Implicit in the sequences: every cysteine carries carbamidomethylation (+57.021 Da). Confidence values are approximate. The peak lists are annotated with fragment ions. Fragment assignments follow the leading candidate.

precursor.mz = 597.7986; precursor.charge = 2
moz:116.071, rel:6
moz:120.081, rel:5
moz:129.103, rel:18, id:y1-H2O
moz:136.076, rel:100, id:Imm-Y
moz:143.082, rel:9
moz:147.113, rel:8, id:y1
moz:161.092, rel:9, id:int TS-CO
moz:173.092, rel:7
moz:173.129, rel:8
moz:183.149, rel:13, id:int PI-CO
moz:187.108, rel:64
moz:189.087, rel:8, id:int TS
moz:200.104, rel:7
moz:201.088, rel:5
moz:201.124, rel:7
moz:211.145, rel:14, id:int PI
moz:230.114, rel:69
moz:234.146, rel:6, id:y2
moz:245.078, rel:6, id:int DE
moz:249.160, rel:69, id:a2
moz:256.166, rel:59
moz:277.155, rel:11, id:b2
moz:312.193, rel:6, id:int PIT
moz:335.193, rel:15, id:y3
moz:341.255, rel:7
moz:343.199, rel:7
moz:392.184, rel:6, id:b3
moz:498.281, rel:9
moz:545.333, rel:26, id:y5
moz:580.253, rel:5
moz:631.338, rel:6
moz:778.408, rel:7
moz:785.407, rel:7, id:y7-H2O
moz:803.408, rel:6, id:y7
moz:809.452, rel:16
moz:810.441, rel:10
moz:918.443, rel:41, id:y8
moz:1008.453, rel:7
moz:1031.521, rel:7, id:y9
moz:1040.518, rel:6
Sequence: YLDEEPITSK, probability 99%
Formula: C53H83N11O20
Precursor mass error: +0.9 ppm
Explained intensity: 54%
Protein match: NTF2 domain-containing protein (AXG93_1593s1500, A0A176WNK1)
Protein positions: 136-145
Measured neutral mass: 1193.583 Da
Order not shown by the fragments: P6-I7

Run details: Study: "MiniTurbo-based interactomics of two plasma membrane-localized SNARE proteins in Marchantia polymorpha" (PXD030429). Origin (species): Marchantia polymorpha. Enzymatic digestion was performed using trypsin. Which instrument and fragmentation? Q Exactive and HCD.